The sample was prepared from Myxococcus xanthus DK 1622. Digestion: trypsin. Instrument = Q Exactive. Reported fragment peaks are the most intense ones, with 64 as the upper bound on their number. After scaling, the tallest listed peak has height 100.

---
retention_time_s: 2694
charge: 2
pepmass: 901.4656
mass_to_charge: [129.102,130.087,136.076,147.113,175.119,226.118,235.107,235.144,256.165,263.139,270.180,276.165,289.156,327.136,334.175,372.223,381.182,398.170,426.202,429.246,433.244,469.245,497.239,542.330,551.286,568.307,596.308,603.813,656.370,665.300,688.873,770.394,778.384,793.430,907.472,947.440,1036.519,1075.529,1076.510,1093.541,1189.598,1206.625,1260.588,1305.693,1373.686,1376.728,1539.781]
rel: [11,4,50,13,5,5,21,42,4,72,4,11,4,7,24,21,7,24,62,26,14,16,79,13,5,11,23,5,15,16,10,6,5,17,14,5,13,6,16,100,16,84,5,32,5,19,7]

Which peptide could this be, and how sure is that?
VYYAVIGENHNLGPQK (prob. 99%)

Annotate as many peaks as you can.
147.113 (y1), 372.223 (y3), 429.246 (y4), 542.330 (y5), 656.370 (y6), 793.430 (y7), 907.472 (y8), 1036.519 (y9), 1093.541 (y10), 1206.625 (y11), 603.813 (y11++), 1305.693 (y12), 1376.728 (y13), 688.873 (y13++), 1539.781 (y14), 770.394 (y14++), 263.139 (b2), 426.202 (b3), 497.239 (b4), 596.308 (b5), 1260.588 (b11), 1373.686 (b12), 129.102 (y1-H2O), 130.087 (y1-NH3), 1075.529 (y10-H2O), 1076.510 (y10-NH3), 1189.598 (y11-NH3), 235.144 (a2), 469.245 (a4), 226.118 (internal PQ), 235.107 (internal YA), 270.180 (internal VIG), 327.136 (internal YY), 334.175 (internal YAV), 398.170 (internal YYA), 136.076 (immonium Y)

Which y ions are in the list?
y1, y3, y4, y5, y6, y7, y8, y9, y10, y11, y12, y13 and y14.

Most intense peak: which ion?
Peak at m/z 1093.541, assigned y10: the last 10 residues (GENHNLGPQK), charge 1+.

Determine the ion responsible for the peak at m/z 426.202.
m/z 426.202 = b3; the first 3 residues (VYY), charge 1+.